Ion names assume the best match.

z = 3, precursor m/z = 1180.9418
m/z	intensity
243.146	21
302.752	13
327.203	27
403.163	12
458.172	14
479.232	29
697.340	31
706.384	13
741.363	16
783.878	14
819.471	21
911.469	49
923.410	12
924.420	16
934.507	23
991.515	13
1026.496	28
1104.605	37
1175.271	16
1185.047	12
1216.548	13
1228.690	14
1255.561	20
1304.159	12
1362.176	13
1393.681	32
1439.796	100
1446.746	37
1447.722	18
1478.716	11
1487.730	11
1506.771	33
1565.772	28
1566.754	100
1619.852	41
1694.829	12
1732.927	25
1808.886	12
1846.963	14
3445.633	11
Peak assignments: 479.23: y4 | 741.36: y6 +YV | 911.47: y8 +GI | 1026.50: y9 +N(+0.98) | 1255.56: y11 +ND | 1566.75: y14 +PTI | 783.88: y14(2+) | 1694.83: y15 +K | 1808.89: y16 +N | 1304.16: y23(2+) | 327.20: b3 +VVQ | 706.38: b6 +IEH | 819.47: b7 +L | 934.51: b8 +D | 991.52: b9 +G | 1104.61: b10 +I | 1393.68: b12 +C(+57.02)E | 697.34: b12(2+) | 1506.77: b13 +L | 1619.85: b14 +I | 1732.93: b15 +I | 1846.96: b16 +N | 1175.27: parent-NH3(3+) | 243.15: internal NK | 403.16: internal IC(+57.02)E
Top candidate: VVQIEHLDGIC(+57.02)ELIINKPTINDN(+0.98)GIYVC(+57.02)TAK, probability 99%
PTMs: carbamidomethylation on C11, deamidation on N23 and carbamidomethylation on C28 | Chemical formula: C155H254N40O50S2 | Calculated monoisotopic mass: 3539.8004 Da | Share of listed intensity explained: 67% | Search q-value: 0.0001 | Protein match: Stretchin-Mlck, isoform R (Strn-Mlck, A1ZA73) | Species: Drosophila melanogaster | Neutral mass: 3539.804 Da

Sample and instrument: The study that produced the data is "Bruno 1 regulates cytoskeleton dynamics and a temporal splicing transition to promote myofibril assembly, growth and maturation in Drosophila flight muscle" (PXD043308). The sample was sourced from Drosophila melanogaster. Recorded for this sample: material: flight muscle. Peptides were produced with trypsin as the protease. Mass spectrometer Q Exactive HF, fragmentation HCD.